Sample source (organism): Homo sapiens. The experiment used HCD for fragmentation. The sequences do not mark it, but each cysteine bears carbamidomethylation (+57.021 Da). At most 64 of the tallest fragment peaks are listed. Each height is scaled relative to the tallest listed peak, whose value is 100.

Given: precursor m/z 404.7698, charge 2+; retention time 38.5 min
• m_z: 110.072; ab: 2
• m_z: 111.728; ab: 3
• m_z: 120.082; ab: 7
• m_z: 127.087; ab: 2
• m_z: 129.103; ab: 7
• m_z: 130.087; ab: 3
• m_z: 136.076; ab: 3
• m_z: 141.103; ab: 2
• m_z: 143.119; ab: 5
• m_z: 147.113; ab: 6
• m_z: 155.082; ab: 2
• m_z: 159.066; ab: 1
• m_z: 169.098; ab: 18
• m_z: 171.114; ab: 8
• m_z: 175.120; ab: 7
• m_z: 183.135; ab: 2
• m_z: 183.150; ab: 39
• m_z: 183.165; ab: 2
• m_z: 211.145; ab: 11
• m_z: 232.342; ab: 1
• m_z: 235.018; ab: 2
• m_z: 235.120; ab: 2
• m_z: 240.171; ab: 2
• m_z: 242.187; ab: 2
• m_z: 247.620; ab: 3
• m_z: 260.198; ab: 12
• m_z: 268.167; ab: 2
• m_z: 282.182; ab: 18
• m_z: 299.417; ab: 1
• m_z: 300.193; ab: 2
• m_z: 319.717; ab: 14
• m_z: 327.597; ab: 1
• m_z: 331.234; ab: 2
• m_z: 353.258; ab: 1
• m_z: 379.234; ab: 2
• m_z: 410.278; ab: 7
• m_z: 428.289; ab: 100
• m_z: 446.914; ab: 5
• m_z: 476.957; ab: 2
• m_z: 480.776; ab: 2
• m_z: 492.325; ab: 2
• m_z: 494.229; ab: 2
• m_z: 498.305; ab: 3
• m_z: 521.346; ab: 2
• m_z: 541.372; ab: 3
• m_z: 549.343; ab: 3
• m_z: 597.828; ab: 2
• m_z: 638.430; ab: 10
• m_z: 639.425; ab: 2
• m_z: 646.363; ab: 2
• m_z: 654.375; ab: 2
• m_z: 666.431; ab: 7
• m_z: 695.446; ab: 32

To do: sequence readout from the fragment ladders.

The precursor appears at m/z 404.7698 with charge 2+; its neutral mass is 807.525 Da.

y ladder (C-terminus first), start = water + proton (19.018):
y1 147.113: +128.095 = K
y2 260.198: +113.085 = L/I
y3 331.234: +71.036 = A
y4 428.289: +97.055 = P
y5 541.372: +113.083 = L/I
y6 638.430: +97.058 = P
y7 695.446: +57.016 = G
Step from the final y ion to the whole peptide (MH+): 113.09 = L/I

Series: b; read from: N-terminus; start: a proton (1.007):
b2 171.114: +170.107 = a gap, perhaps A + V, or G + L/I
b3 268.167: +97.053 = P
b 549.343: +281.176 = an unassigned stretch
From the final b ion to the full peptide (MH+, water subtracted): 241.18 = a gap, perhaps K + L/I

With a calculated mass of 807.522 Da, IGPIPAIK is the matched peptide. Note that the steps do not separate L from I.

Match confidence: secure, 99%
Marked peaks: int(GP-28) 127.087, y1-18 129.103, y1-17 130.087, int(PA-28) 141.103, a2 143.119, y1 147.113, int(GP) 155.082, int(PA) 169.098, b2 171.114, int(PI-28) 183.150, int(PI) 211.145, a3 240.171, y2-18 242.187, y2 260.198, b3 268.167, int(IPA) 282.182, y6(2+) 319.717, y3 331.234, int(PIPA) 379.234, y4-18 410.278, y4 428.289, a6 521.346, y5 541.372, b6 549.343, y6 638.430, y7 695.446